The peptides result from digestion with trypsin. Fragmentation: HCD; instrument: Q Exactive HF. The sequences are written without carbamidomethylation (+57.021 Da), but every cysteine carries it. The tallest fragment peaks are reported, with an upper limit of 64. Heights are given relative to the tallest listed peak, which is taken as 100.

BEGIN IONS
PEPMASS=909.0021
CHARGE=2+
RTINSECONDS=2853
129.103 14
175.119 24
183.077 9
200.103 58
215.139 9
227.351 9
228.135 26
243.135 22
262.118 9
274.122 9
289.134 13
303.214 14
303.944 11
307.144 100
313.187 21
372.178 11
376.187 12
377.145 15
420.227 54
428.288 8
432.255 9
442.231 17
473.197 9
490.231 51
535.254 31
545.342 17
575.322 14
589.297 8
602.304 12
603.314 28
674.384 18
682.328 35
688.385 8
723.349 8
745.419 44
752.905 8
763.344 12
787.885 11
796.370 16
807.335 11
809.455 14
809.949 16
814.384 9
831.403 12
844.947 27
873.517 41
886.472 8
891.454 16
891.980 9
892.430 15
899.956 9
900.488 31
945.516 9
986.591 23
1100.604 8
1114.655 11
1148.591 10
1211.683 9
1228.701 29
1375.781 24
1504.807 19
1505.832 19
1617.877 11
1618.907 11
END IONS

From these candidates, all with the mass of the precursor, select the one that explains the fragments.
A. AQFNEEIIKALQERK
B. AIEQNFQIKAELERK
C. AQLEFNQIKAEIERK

C
Looking at matched b and y ions, we get 5 for A, 12 for B and 20 for C.

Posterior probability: 0.99
Annotated peaks: b2 at 200.103; y6 at 745.419; y7 at 873.517; prec-NH3 2+ at 900.488; y10 at 1228.701; y11 at 1375.781; y8 at 986.591; b3 at 313.187; y12 at 1504.807; y5 at 674.384; b4 at 442.231; y4 at 545.342; y13 2+ 13C at 809.949; y13 2+ at 809.455; y2 at 303.214; y1-H2O at 129.103; b7 at 831.403; internal-EIE at 372.178; y13 at 1617.877; y9 at 1114.655; b2-NH3 at 183.077; y3 at 432.255; b7-NH3 at 814.384; y10-NH3 at 1211.683; b5 at 589.297; y11 2+ at 688.385; y12 2+ at 752.905